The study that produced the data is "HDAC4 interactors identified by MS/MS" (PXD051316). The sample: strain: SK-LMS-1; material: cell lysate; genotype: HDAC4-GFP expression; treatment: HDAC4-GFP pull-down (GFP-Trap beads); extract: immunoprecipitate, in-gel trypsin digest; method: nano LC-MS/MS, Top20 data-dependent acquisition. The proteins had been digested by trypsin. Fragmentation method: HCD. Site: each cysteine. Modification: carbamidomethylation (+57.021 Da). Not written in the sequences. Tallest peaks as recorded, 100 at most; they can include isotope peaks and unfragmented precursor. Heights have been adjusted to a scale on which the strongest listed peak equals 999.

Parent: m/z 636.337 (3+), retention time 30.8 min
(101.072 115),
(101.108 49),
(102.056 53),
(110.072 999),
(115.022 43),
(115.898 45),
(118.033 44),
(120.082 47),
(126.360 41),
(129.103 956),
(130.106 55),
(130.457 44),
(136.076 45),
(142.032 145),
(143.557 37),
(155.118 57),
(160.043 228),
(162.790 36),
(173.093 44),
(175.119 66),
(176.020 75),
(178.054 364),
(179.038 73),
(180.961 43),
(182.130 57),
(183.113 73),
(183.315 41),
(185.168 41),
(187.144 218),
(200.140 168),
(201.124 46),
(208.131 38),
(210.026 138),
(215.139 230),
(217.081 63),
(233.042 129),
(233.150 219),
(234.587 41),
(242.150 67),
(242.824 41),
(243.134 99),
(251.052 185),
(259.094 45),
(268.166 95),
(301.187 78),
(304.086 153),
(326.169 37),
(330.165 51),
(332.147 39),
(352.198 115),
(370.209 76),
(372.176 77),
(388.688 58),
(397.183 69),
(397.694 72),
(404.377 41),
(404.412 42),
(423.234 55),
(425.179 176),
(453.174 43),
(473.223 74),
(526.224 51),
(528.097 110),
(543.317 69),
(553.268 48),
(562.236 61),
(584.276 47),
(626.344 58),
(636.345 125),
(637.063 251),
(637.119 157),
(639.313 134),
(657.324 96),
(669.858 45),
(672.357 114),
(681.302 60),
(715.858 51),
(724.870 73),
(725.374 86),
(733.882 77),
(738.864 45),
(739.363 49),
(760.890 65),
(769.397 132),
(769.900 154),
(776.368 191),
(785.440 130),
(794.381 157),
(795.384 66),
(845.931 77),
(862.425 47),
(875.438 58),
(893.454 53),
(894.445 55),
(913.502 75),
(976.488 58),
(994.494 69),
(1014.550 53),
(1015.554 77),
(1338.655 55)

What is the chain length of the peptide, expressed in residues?
A total of 17 residues.

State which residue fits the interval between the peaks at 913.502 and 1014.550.
The peaks are 101.048 apart, matching threonine (T) with residue mass 101.048.

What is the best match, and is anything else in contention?
1) KATLEELQTVHSEAHTL	0.99

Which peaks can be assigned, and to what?
101.072  Q immonium
101.108  a1+
102.056  E immonium
110.072  H immonium
173.093  int AT
182.130  b2-H2O+
183.113  b2-NH3+
200.140  b2+
201.124  int TV
215.139  y2-H2O+
217.081  int SE
233.150  y2+
242.150  int LQ
243.134  int LE
259.094  int EE
301.187  b3+
352.198  y3-H2O+
370.209  y3+
372.176  int LEE
388.688  y7-H2O++
397.694  y7++
423.234  y4-H2O+
425.179  int HSEA
473.223  int TLEE
543.317  b5+
553.268  y10-NH3++
639.313  y6-H2O+
657.324  y6+
672.357  b6+
724.870  b13-H2O++
725.374  b13-NH3++
733.882  b13++
760.890  b14-NH3++
769.397  b14++
769.900  b14++ isotope
776.368  y7-H2O+
785.440  b7+
794.381  y7+
795.384  y7+ isotope
875.438  y8-H2O+
893.454  y8+
913.502  b8+
976.488  y9-H2O+
994.494  y9+
1014.550  b9+

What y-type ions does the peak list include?
y2, y3, y6, y7, y8 and y9.